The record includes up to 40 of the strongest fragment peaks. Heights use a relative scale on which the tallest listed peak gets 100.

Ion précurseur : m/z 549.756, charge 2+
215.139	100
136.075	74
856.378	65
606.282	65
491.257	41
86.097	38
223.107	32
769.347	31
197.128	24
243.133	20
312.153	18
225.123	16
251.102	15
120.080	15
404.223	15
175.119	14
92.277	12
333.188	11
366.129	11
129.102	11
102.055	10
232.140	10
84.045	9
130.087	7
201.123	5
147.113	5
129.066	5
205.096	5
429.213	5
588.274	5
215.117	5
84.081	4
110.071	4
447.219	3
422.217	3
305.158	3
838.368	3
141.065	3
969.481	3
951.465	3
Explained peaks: 175.119 (y1), 232.140 (y2), 333.188 (y3), 404.223 (y4), 491.257 (y5), 606.282 (y6), 769.347 (y7), 856.378 (y8), 243.133 (b2), 588.274 (y6-18), 838.368 (y8-18), 225.123 (b2-18), 312.153 (b3-18), 102.055 (a1), 215.139 (a2), 201.123 (int LS), 223.107 (int SY-28), 251.102 (int SY), 366.129 (int SYD), 84.045 (imm E-18), 86.097 (imm L/I), 136.075 (imm Y)
Assignment: ELSYDSATGR
Match probability: 0.99
Other possibilities: none
Mods: none | Bonds covered: 8 of 9 | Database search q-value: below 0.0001 | Order not fixed by the main ion series: E1-L2

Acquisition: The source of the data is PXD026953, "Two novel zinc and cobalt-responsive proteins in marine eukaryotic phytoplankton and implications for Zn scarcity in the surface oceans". Sample conditions: organism: Thalassiosira pseudonana; strain: CCMP1335; material: whole cells; treatment: zinc added (no cobalt); time: log phase; medium: EDTA-buffered trace metal seawater medium. The protease here was trypsin. The spectra were recorded on Q Exactive.